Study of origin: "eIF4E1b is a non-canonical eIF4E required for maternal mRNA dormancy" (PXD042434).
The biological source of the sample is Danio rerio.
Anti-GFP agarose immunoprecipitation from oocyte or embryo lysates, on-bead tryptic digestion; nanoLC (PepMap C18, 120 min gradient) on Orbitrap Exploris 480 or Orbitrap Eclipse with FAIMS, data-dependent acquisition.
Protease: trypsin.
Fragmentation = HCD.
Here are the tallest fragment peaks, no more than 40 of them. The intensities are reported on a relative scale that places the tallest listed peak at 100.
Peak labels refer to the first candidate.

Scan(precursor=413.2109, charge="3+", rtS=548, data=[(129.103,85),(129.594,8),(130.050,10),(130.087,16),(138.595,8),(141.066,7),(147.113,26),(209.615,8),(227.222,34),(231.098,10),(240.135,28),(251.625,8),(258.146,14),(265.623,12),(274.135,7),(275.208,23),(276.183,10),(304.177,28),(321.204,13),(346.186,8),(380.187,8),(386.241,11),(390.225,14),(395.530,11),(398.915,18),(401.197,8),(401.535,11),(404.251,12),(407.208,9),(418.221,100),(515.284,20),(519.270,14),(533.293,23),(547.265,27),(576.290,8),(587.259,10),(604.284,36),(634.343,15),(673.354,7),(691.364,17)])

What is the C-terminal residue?
K, that is, lysine.

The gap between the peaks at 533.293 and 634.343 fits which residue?
Measured gap 101.050 versus residue mass 101.048: a match to threonine (T).

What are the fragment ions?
{"418.221": "b3", "129.103": "y1-H2O", "604.284": "b5", "304.177": "b2", "547.265": "b4", "147.113": "y1", "533.293": "y4", "275.208": "y2", "515.284": "y4-H2O", "691.364": "y6", "130.087": "y1-NH3", "634.343": "y5", "390.225": "a3", "519.270": "a4", "258.146": "y4-H2O++", "404.251": "y3", "265.623": "b4-NH3++", "386.241": "y3-H2O", "276.183": "a2", "231.098": "internal TE", "587.259": "b5-NH3", "407.208": "p-H2O+++", "401.197": "b3-NH3", "209.615": "b3++", "576.290": "a5", "129.594": "y2-NH3++", "346.186": "y6++", "673.354": "y6-H2O", "274.135": "b4++"}

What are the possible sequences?
RFNEGTEEKK (99%)